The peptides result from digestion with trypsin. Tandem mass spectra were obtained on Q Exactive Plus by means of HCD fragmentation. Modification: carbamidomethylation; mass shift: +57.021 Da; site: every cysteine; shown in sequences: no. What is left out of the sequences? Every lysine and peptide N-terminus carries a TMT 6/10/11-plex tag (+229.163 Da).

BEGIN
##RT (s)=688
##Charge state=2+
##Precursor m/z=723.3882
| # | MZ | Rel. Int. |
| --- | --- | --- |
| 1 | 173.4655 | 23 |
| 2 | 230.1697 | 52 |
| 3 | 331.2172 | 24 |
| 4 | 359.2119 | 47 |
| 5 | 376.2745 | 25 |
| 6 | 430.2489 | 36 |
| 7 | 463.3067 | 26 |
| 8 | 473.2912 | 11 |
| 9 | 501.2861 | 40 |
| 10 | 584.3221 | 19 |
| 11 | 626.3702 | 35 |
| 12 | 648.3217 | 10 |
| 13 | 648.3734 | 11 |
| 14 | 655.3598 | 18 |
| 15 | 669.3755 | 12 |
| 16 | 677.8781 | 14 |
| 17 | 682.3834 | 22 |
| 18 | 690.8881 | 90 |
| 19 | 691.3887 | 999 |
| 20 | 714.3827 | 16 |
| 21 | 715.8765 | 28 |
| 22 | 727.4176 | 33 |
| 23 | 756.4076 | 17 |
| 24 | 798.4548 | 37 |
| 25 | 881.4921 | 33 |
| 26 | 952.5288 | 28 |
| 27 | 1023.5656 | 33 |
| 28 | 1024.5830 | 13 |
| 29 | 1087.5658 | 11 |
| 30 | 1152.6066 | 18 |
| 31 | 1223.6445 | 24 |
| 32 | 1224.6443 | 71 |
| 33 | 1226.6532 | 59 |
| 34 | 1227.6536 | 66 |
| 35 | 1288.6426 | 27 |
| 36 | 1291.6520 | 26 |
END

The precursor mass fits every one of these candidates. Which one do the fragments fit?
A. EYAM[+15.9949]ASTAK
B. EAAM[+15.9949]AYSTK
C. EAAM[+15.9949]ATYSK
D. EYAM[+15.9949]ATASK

C
Matched b and y ions by option: 3 for A, 8 for B, 10 for C and 4 for D.

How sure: 99%
Marked peaks: y1+ at 376.2745, y2+ at 463.3067, y3+ at 626.3702, y4+ at 727.4176, y5+ at 798.4548, y8+ at 1087.5658, b1+ at 359.2119, b2+ at 430.2489, b3+ at 501.2861, b4+ at 648.3217, y6-CH4SO+ at 881.4921, y7-CH4SO+ at 952.5288, y8-CH4SO+ at 1023.5656, b4-CH4SO+ at 584.3221, b5-CH4SO+ at 655.3598, b6-CH4SO+ at 756.4076, a1+ at 331.2172, a3+ at 473.2912, parent-CH4SO++ at 691.3887, parent-H2O++ at 714.3827, intact tag at 230.1697